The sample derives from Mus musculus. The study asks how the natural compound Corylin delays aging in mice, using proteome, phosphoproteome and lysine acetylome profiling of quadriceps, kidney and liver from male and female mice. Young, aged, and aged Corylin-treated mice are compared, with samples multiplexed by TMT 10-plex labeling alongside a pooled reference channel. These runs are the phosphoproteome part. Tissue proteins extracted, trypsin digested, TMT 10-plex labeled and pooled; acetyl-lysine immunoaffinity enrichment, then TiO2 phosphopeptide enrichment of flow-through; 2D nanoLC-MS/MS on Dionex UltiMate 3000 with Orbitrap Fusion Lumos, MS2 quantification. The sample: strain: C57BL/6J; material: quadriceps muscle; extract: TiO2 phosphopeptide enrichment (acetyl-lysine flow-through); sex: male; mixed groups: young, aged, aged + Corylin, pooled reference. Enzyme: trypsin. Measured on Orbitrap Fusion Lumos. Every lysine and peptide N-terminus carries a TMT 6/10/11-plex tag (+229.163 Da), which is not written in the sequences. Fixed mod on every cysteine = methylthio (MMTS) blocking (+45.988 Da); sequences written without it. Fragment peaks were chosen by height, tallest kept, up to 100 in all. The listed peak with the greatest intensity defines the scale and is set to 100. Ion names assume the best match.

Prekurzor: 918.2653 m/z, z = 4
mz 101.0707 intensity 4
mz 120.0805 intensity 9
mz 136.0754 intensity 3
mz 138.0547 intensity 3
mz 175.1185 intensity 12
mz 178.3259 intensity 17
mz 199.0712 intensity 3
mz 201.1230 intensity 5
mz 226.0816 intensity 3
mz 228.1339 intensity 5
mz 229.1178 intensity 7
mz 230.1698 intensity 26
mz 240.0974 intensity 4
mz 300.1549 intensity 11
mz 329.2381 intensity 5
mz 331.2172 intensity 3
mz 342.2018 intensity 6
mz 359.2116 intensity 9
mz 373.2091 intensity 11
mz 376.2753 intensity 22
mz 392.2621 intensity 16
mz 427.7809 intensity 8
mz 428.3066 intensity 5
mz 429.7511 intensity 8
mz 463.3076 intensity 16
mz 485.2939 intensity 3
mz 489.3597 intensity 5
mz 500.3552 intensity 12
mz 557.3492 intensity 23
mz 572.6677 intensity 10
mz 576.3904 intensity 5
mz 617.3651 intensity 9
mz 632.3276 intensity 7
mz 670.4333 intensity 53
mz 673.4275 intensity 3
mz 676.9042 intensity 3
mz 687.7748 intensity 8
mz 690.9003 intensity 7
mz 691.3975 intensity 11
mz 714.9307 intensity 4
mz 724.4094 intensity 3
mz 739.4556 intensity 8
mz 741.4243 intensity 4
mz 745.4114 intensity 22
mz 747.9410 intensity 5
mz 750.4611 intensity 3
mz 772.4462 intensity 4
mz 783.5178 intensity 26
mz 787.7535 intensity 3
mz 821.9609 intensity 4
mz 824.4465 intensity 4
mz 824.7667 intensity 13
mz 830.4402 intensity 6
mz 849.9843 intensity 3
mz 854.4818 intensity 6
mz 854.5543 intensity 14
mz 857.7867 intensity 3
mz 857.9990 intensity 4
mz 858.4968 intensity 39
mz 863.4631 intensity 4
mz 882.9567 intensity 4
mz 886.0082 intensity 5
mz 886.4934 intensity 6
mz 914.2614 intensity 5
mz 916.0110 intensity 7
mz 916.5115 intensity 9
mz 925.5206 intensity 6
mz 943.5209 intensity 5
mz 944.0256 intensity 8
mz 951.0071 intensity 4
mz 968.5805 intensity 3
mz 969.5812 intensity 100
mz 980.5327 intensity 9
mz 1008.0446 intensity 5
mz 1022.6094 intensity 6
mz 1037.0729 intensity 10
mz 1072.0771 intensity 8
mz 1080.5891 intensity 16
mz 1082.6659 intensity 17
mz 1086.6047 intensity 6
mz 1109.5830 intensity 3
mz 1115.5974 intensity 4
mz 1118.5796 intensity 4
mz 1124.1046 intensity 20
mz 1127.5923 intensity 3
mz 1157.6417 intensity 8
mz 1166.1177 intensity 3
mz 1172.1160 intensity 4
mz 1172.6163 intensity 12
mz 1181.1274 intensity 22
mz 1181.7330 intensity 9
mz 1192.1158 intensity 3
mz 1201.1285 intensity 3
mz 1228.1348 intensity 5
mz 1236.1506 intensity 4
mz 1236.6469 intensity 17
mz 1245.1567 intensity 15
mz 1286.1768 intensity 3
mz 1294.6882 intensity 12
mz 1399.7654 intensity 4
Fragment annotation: 101.0707: imm Q; 175.1185: y1; 201.1230: internal SL; 228.1339: internal VQ; 229.1178: internal VE; 230.1698: whole tag; 300.1549: internal LAD; 329.2381: b1; 342.2018: internal VEL; 428.3066: b2; 500.3552: y4; 557.3492: b3; 572.6677: y12+++; 670.4333: b4; 750.4611: y10++; 772.4462: internal EKER; 783.5178: b5; 787.7535: y18+++; 830.4402: y19+++; 849.9843: y12-NH3++; 854.5543: b6; 858.4968: y12++; 863.4631: y20+++; 916.0110: y13++; 916.5115: y13++ isotope; 969.5812: b7; 980.5327: y14++; 1037.0729: y15++; 1072.0771: y16-NH3++; 1080.5891: y16++; 1082.6659: b8; 1115.5974: y17-NH3++; 1124.1046: y17++; 1172.1160: y18-H2O++; 1172.6163: y18-NH3++; 1181.1274: y18++; 1181.7330: b9; 1236.1506: y19-H2O++; 1236.6469: y19-NH3++; 1245.1567: y19++; 1286.1768: y20-NH3++; 1294.6882: y20++
Possible identities:
- VVELLADIVQNSSLEDSQ[Deamidated]IEKERDVILR (0.95)
Mods: deamidation on Q18
Elemental formula: C154[13C]8H275N39[15N]2O54
Calculated mass: 3669.0242 Da
Mass error: +2.1 ppm
Intensity explained: 61%
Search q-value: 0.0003
Measured neutral mass: 3669.032 Da
Stretches of unproven order: S17-Q18, I19-D24, V25-L27